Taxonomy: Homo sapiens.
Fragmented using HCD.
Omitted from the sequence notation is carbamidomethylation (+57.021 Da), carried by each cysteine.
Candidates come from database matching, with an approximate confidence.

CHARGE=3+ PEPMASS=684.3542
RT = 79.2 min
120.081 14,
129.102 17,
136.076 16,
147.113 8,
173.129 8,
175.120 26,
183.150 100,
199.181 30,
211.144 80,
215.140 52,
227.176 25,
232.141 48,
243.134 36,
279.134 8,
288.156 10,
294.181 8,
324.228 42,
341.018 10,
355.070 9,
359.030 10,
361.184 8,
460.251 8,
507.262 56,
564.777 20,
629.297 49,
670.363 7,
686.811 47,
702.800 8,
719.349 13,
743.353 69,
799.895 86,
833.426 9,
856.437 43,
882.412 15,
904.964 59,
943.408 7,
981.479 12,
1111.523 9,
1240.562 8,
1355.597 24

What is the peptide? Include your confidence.
IEPLLIDEDYYARVEGR (confidence 99%)

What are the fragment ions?
Y immonium = 136.076 | y_1+ = 175.120 | internal PL-CO = 183.150 | internal LL-CO = 199.181 | internal PL = 211.144 | a_2+ = 215.140 | internal LL = 227.176 | y_2+ = 232.141 | b_2+ = 243.134 | internal PLL = 324.228 | y_3+ = 361.184 | y_4+ = 460.251 | y_8++ = 507.262 | y_9++ = 564.777 | y_10++ = 629.297 | y_6-NH3+ = 670.363 | y_11++ = 686.811 | y_12++ = 743.353 | y_13++ = 799.895 | y_7-NH3+ = 833.426 | y_14++ = 856.437 | y_15++ = 904.964 | y_9-NH3+ = 1111.523 | y_10-NH3+ = 1240.562 | y_11-NH3+ = 1355.597

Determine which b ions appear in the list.
b2.

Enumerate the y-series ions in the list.
y1, y2, y3, y4, y8, y9, y10, y11, y12, y13, y14 and y15.

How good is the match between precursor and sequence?
By calculation the m/z is 684.3530, which means an error of +1.8 ppm.